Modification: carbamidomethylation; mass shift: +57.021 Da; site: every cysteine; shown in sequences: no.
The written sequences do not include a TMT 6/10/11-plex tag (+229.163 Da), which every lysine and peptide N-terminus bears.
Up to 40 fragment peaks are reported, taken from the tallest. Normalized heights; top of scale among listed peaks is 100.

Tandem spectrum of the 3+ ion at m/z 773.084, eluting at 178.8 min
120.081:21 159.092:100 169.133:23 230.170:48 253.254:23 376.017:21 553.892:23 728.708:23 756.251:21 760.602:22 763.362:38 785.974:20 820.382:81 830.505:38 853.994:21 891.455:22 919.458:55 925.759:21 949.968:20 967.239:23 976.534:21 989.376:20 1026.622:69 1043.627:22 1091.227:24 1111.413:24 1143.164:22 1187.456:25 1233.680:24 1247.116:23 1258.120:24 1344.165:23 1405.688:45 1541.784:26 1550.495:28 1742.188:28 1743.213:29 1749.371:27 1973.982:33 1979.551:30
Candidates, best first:
* STESEGVWWPVSVTGIVVR (0.90)
Mods: only the fixed ones
Elemental formula: C103[13C]4H166N25[15N]O31
Matched intensity: 37%
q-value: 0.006
Source protein: Uncharacterized protein (MGAL_10B041942, A0A8B6ED70)
Position in protein: 313-331
Protein's organism: Mytilus galloprovincialis
Neutral mass: 2316.230 Da
Fragment annotation: {"159.092": "imm. W", "230.170": "cleaved tag", "763.362": "b5", "820.382": "b6", "830.505": "y8", "891.455": "a7", "919.458": "b7", "1026.622": "y10"}

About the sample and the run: The sample was obtained from Mytilus galloprovincialis. Recorded for this sample: material: oocytes; multiplexed conditions: seawater control, DMSO 1.5 M, ethylene glycol 1.5 M, each cryoprotectant with flash freezing or monitored slow freezing; fraction: 7. Protein digestion was performed with trypsin. Note that the instrument was LTQ Orbitrap Elite.